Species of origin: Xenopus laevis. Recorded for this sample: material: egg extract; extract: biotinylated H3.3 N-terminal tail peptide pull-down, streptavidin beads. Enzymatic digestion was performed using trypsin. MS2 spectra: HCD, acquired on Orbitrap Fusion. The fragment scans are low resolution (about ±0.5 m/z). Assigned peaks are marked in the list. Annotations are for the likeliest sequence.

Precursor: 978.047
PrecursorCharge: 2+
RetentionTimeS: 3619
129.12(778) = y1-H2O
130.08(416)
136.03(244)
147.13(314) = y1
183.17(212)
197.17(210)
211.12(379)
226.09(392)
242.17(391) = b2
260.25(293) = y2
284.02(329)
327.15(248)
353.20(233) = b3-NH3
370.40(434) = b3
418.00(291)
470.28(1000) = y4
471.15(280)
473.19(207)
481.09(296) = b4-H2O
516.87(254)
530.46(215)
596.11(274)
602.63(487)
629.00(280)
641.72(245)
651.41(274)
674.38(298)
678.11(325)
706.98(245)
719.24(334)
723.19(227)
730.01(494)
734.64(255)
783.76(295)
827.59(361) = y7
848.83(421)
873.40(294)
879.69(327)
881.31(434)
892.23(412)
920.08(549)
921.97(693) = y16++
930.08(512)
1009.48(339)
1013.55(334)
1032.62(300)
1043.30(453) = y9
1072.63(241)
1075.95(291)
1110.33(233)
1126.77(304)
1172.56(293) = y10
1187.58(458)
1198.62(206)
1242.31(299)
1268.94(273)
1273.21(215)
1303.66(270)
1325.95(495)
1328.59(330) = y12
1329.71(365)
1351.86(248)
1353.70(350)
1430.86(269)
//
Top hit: LKQEQGVESEPLFPIIK
Match confidence: near certain, 99%
Elemental formula: C90H147N21O27 | Calculated monoisotopic mass: 1954.0775 Da | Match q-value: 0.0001 | Neutral mass: 1954.079 Da | Order not shown by the fragments: E4-Q5, G6-V7, S9-E10, P11-F13, P14-I15